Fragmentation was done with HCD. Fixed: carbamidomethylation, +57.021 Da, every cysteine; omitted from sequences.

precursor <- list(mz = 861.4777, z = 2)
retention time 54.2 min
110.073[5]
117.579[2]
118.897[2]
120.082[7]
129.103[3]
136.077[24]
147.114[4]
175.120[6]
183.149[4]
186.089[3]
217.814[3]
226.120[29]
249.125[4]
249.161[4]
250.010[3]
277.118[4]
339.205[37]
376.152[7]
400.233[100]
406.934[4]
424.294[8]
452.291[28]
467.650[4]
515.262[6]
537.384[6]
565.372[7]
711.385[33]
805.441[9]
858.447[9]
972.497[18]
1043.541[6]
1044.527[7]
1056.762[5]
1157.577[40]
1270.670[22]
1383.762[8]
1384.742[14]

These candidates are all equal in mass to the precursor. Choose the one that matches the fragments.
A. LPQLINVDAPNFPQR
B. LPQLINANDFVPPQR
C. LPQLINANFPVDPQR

C
A count of matched b and y ions gives 9 for A, 11 for B and 13 for C.

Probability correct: 99%
Labelled peaks:
175.12,y1 +R
400.23,y3 +PQ
515.26,y4 +D
711.39,y6 +PV
858.45,y7 +F
972.50,y8 +N
1043.54,y9 +A
1157.58,y10 +N
1270.67,y11 +I
1383.76,y12 +L
339.21,b3 +LPQ
452.29,b4 +L
565.37,b5 +I
183.15,a2
424.29,a4
537.38,a5
186.09,int NA
226.12,int PQ
120.08,immonium F